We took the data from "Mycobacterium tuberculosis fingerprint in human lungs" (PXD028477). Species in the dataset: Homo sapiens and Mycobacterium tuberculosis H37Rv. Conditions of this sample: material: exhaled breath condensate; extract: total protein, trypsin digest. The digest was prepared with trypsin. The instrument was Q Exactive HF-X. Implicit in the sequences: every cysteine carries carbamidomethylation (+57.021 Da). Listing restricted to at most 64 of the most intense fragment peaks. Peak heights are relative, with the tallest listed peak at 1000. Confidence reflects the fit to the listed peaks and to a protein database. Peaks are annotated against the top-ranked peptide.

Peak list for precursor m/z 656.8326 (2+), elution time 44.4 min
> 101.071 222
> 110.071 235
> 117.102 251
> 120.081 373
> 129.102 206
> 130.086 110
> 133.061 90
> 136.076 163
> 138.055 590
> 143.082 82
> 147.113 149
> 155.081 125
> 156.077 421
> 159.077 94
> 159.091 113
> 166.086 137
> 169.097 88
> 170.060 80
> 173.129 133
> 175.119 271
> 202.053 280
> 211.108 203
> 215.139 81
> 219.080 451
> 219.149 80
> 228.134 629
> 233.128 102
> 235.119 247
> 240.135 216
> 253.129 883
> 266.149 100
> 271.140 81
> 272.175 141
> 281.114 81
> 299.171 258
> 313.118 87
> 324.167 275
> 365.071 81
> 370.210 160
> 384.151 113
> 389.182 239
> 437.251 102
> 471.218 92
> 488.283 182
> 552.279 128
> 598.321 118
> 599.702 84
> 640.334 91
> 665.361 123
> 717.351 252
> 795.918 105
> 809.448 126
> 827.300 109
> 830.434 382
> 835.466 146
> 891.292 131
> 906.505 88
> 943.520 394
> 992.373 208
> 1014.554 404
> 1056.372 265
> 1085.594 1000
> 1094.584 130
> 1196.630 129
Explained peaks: [(156.077, "y1"), (253.129, "y2"), (324.167, "y3"), (437.251, "y4"), (552.279, "y5"), (665.361, "y6"), (835.466, "y8"), (906.505, "y9"), (1094.584, "y11"), (219.080, "b2"), (235.119, "y2-H2O"), (155.081, "b2-CH4SO"), (471.218, "b6-CH4SO"), (110.071, "Imm-H")]
Proposed peptide: AM[+15.9949]TSAGLIDIAPH
P(correct): 99%
Chemical formula: C56H93N15O19S
Calculated monoisotopic mass: 1311.6493 Da
Error: +1.0 ppm
Explained intensity: 25%
Bonds covered: 9 of 12
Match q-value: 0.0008
From protein: Isoniazid-induced protein IniB (iniB, P9WJ97)
Residues: 28-40
Species: Mycobacterium tuberculosis
Precursor neutral mass: 1311.651 Da
Stretches of unproven order: A1-M2, T3-S4, G6-L7